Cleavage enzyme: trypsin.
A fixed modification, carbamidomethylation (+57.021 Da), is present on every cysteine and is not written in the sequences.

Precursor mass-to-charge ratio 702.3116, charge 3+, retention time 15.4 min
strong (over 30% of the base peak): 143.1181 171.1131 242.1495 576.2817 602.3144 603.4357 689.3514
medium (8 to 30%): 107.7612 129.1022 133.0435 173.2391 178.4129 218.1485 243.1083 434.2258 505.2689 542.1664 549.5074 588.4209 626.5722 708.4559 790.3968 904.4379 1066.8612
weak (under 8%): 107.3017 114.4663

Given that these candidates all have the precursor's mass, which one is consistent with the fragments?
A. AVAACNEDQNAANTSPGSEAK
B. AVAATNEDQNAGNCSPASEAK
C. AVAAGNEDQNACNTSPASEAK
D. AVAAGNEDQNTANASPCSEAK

C, namely AVAAGNEDQNACNTSPASEAK.

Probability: 90%
Fragment assignments: 218.1485 (y2 +AK); 434.2258 (y4 +SE); 505.2689 (y5 +A); 602.3144 (y6 +P); 689.3514 (y7 +S); 790.3968 (y8 +T); 904.4379 (y9 +N); 171.1131 (b2 +AV); 242.1495 (b3 +A); 129.1022 (y1-H2O); 143.1181 (a2); 243.1083 (internal QN); 133.0435 (Imm-C(cam))